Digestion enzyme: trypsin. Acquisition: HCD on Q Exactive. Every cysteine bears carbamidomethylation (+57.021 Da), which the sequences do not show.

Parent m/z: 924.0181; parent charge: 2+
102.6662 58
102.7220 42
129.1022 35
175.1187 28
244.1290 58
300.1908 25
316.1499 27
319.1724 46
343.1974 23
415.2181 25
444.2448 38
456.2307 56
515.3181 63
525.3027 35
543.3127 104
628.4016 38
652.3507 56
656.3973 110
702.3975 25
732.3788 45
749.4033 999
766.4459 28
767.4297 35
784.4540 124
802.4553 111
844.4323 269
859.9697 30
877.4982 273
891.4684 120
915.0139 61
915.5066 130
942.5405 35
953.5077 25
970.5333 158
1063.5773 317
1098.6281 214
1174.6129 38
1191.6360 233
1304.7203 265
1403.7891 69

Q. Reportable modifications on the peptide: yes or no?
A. Nope.

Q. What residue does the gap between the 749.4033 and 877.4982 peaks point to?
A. Gap of 128.0949 observed, consistent with residue mass 128.0950 for lysine (K).

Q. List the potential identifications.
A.
* KDSLVLQWKPPVHSGR: near certain, 99%

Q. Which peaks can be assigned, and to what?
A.
mz,ion
175.1187,y1 +R
319.1724,y3 +SG
456.2307,y4 +H
652.3507,y6 +PV
749.4033,y7 +P
877.4982,y8 +K
1063.5773,y9 +W
1191.6360,y10 +Q
1304.7203,y11 +L
1403.7891,y12 +V
702.3975,y12^2
802.4553,y14^2 +SL
859.9697,y15^2 +D
244.1290,b2 +KD
444.2448,b4 +SL
543.3127,b5 +V
656.3973,b6 +L
784.4540,b7 +Q
970.5333,b8 +W
1098.6281,b9 +K
732.3788,y7-NH3
1174.6129,y10-NH3
525.3027,b5-H2O
766.4459,b7-H2O
767.4297,b7-NH3
953.5077,b8-NH3
515.3181,a5
628.4016,a6
942.5405,a8
915.0139,precursor-H2O^2
915.5066,precursor-NH3^2
300.1908,int. SLV
316.1499,int. DSL
415.2181,int. DSLV